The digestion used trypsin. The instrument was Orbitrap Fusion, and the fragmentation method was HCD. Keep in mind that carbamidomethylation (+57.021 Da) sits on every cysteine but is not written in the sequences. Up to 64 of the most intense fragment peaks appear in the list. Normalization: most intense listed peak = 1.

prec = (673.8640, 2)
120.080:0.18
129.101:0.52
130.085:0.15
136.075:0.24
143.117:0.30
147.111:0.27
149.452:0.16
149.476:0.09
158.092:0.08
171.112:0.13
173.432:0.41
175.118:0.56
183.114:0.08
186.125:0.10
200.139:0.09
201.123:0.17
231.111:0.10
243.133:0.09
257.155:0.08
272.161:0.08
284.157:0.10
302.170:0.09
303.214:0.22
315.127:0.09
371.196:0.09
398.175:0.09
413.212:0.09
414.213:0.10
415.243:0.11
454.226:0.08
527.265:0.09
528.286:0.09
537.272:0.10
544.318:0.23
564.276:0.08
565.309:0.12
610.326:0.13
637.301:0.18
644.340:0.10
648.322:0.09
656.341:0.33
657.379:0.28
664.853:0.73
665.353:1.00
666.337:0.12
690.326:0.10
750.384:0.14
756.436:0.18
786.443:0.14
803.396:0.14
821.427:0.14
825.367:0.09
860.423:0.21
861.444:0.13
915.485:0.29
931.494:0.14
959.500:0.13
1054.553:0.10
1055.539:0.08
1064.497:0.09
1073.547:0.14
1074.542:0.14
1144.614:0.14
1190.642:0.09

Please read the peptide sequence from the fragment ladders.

The neutral mass of the precursor (m/z 673.8640, 2+) is 1345.713 Da.

y series, reading in from the C-terminus, initial value water plus a proton (19.018):
y1 175.118: +156.100 = R
y ion 544.318: +369.200 = an unassigned stretch
y ion 786.443: +242.125 = a gap consistent with E + L/I, or K + N
y ion 915.485: +129.042 = E
From the last y ion to the whole peptide (MH+): 431.24 = an unassigned stretch

b series, read from the N-terminus, starting from a proton (1.007):
b ion 690.326: +689.319 = an unassigned stretch
b ion 803.396: +113.070 = L/I
b ion 860.423: +57.027 = G
b ion 959.500: +99.077 = V
b ion 1073.547: +114.047 = N
Step from the final b ion to the whole peptide (MH+ - H2O): 255.16 = a gap consistent with R + V

Between the cleavages of b 690.326 and y 786.443, by the precursor mass: 129.04 = E
Between the cleavages of b 1073.547 and y 175.118, by the precursor mass: 99.06 = V

That gives <431.24>EELGVNVR; these steps do not settle the rest. L stands for leucine or isoleucine, which have the same mass.

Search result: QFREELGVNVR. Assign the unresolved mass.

Gap 431.24 -> QFR (431.228)
The peptide's calculated mass is 1345.710 Da.

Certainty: 99%
Annotated peaks: 175.118 [y1], 544.318 [y5], 786.443 [y7], 915.485 [y8], 690.326 [b5], 803.396 [b6], 860.423 [b7], 959.500 [b8], 1073.547 [b9], 537.272 [b9(2+)], 158.092 [y1-17], 1054.553 [y9-17], 931.494 [a8], 664.853 [precursor-18(2+)], 665.353 [precursor-17(2+)], 120.080 [imm F], 1074.542 [b9 13C]